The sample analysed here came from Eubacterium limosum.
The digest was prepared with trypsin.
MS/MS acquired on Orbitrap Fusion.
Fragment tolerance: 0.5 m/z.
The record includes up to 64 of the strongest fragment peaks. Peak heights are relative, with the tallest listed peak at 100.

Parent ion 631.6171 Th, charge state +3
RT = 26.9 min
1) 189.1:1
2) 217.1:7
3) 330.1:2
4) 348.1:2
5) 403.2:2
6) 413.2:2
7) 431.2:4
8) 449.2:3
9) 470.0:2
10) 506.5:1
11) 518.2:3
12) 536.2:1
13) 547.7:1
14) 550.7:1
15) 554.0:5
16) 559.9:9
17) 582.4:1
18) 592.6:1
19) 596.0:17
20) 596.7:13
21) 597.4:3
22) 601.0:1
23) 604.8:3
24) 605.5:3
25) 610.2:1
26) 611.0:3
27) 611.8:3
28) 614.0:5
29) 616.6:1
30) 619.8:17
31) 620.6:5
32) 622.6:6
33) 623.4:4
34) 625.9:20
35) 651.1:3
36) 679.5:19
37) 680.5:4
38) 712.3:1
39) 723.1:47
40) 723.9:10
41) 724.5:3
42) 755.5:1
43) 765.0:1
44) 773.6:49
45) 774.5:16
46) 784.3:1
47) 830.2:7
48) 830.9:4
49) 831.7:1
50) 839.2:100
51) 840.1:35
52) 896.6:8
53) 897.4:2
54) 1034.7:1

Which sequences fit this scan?
TDMTSGC(+57.02)SDLIDHAIEK (0.99)

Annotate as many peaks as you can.
217.1 [b_2]; 348.1 [b_3]; 431.2 [b_4-H2O]; 449.2 [b_4]; 559.9 [y_15^3+]; 625.9 [precursor-H2O^3+]; 651.1 [y_11^2+]; 679.5 [y_12^2+]; 723.1 [y_13^2+]; 773.6 [y_14^2+]; 839.2 [y_15^2+]; 896.6 [y_16^2+]